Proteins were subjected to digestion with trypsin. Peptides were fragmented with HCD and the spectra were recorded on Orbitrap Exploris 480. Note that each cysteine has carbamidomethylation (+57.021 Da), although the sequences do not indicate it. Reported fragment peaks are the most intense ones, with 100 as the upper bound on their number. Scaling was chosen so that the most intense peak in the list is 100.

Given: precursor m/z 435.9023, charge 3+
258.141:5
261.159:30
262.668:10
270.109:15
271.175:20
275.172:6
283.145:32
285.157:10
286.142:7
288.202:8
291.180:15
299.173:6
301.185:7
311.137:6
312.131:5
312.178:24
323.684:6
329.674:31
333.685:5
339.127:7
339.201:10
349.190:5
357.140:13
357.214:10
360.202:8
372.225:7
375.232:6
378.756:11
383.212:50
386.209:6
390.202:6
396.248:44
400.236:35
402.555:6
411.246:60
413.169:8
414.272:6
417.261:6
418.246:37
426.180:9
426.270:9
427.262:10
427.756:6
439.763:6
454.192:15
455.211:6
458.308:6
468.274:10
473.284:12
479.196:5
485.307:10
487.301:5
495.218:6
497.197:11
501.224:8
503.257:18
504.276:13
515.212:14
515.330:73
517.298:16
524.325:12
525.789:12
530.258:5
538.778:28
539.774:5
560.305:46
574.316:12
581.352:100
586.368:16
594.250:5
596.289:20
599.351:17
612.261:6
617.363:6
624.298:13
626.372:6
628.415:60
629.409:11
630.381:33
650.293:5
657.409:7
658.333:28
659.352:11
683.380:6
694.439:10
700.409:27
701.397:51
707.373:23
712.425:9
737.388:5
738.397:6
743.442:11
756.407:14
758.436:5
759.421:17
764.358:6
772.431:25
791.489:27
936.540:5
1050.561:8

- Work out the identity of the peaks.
  y4^2+ = 262.668, GPD internal = 270.109, y5^2+ = 291.180, y2 = 312.178, PDGS internal = 357.140, y11^3+ = 383.212, y7^2+ = 396.248, y3 = 411.246, y8^2+ = 439.763, PDGSP internal = 454.192, y9^2+ = 468.274, b6-H2O = 497.197, b6 = 515.212, y4 = 524.325, y10^2+ = 525.789, y11^2+ = 574.316, y5 = 581.352, b7-H2O = 594.250, b7 = 612.261, y6 = 694.439, b9-H2O = 764.358, y7 = 791.489, y10 = 1050.561

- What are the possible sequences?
  * TGPDGSPLGIVHR, probability 99%